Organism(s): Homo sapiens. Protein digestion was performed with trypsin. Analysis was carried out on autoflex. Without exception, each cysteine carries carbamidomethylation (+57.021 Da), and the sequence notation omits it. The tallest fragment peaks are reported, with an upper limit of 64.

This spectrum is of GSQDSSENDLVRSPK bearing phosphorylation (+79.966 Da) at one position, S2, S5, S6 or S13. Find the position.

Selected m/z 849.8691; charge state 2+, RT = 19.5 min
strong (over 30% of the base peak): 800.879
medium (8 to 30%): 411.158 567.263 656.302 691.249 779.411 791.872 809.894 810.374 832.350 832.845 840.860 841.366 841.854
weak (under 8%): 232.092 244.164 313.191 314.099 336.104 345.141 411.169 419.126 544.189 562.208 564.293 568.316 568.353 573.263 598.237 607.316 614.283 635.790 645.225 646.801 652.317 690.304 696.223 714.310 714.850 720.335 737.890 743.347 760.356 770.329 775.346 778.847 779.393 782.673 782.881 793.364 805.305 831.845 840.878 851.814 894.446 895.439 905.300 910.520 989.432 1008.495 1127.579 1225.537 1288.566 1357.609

The peptide is GSQDSSENDLVRS[Phospho]PK, with the modification on S13. The ion evidence from y4 at 567.263, b7 at 691.249 and y6 at 779.411 matches a modified S13 and not a modification on S6. A fit to y4 at 567.263, b7 at 691.249 and y6 at 779.411 is obtained with S13 and not with S5. Checked against y11++ at 656.302, b7 at 691.249 and y6 at 779.411: S13 fits, no fit for S2.

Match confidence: 0.99
What each peak is:
| m/z | ion |
|---|---|
| 244.164 | y2 |
| 411.169 | y3 |
| 567.263 | y4 |
| 779.411 | y6 |
| 894.446 | y7 |
| 1008.495 | y8 |
| 656.302 | y11++ |
| 562.208 | b6 |
| 691.249 | b7 |
| 805.305 | b8 |
| 1288.566 | b12 |
| 313.191 | y3-H3PO4 |
| 568.353 | y5-H3PO4 |
| 910.520 | y8-H3PO4 |
| 607.316 | y11-H3PO4++ |
| 544.189 | b6-H2O |
| 635.790 | b12-H2O++ |
| 1357.609 | b13-H3PO4 |
| 800.879 | prec-H3PO4++ |
| 840.860 | prec-H2O++ |
| 841.366 | prec-NH3++ |